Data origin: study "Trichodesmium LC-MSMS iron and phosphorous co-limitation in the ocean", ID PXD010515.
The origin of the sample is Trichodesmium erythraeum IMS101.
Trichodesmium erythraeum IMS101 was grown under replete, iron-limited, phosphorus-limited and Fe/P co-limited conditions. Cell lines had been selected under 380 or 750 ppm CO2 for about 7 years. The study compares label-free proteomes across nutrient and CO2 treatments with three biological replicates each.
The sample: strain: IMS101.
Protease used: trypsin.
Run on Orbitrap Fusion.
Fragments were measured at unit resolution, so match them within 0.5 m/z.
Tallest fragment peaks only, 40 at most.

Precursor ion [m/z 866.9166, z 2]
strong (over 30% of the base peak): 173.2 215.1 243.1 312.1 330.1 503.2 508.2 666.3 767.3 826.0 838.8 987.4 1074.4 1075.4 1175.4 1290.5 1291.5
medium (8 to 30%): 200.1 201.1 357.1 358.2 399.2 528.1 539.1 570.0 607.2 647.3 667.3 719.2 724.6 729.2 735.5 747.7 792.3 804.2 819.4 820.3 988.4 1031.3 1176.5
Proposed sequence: LESLDTSGYTYNELK
Posterior probability: 99%
Calculated mass: 1731.8203 Da
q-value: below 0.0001
Source protein: Putative signal transduction protein with Nacht domain (Tery_2632, Q111J7)
Annotated peaks:
243.1	b2
330.1	b3
312.1	b3-H2O
987.4	y8
215.1	a2
666.3	y5
1290.5	y11
1175.4	y10
1291.5	y11 13C
767.3	y6
503.2	y4
1074.4	y9
1176.5	y10 13C
988.4	y8 13C
667.3	y5 13C